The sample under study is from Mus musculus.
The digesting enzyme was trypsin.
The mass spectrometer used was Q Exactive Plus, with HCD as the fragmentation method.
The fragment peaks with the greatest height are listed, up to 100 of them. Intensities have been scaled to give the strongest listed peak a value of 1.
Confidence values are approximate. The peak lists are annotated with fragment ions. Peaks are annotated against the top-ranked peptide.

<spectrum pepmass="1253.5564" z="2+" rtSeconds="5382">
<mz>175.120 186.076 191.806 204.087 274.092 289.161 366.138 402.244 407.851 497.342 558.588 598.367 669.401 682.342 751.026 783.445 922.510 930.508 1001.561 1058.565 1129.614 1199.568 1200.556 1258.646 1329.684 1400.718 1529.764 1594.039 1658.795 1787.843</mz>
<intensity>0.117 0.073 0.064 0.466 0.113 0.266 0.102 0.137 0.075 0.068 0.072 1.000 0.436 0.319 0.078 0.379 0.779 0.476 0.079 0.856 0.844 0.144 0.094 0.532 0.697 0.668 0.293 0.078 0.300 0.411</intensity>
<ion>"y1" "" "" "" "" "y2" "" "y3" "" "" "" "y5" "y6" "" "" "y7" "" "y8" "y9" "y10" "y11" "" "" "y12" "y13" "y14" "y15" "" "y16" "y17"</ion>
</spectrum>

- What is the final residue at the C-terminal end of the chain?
  Arginine, symbol R.

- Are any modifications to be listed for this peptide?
  No modifications to list.

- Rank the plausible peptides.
  SDSENGEEEEAAEAGAFNAPVINR
Posterior probability: 99%

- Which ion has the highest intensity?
  The peak at m/z 598.367 is assigned to y5, which represents the last 5 residues (PVINR), charge 1+.